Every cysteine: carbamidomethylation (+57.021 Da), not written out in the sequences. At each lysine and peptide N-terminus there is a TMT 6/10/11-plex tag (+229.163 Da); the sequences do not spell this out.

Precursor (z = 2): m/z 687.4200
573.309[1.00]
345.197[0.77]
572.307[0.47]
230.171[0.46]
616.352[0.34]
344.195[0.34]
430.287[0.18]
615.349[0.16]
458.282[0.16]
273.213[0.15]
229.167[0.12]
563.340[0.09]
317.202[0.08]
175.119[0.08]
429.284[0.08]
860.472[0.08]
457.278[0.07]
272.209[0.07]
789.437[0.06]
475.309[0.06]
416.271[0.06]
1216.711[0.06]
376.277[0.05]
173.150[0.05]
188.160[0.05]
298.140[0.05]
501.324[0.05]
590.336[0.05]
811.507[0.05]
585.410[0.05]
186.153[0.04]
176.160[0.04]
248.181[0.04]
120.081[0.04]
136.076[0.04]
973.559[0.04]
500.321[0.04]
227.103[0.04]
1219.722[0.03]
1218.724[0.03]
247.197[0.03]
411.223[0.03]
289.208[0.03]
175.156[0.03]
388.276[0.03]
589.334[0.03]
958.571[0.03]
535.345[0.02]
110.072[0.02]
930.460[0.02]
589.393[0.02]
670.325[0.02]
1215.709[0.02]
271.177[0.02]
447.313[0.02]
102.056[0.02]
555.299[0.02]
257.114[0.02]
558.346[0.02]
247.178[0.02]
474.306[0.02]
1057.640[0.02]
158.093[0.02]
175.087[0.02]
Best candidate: SVFPEAIIIR - 85%; else none of these - 15%
Modified residues: only the fixed ones
Chemical formula: C62[13C]4H109N14[15N]O16
Calculated monoisotopic mass: 1372.8281 Da
Error: -1.9 ppm
Explained intensity: 20%
From protein: NADH dehydrogenase [ubiquinone] 1 alpha subcomplex subunit 9, mitochondrial (Ndufa9, Q9DC69)
Protein positions: 193-202
Species: Mus musculus
Measured neutral mass: 1372.825 Da
Ions assigned:
| m/z | ion |
|---|---|
| 230.17 | intact tag |
| 563.34 | b(3) |
| 317.20 | b(1) |
| 175.12 | y(1) |
| 860.47 | b(6) |
| 789.44 | b(5) |
| 416.27 | b(2) |
| 811.51 | y(7) |
| 585.41 | y(5) |
| 120.08 | imm(F) |
| 973.56 | b(7) |
| 289.21 | a(1) |
| 388.28 | a(2) |
| 958.57 | y(8) |
| 535.35 | a(3) |
| 271.18 | y(2)-NH3 |
| 102.06 | imm(E) |
| 1057.64 | y(9) |
| 158.09 | y(1)-NH3 |

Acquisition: The sample originates from Mus musculus. Sample details: material: skeletal muscle. The peptides result from digestion with trypsin. The mass spectrometer was Q Exactive HF.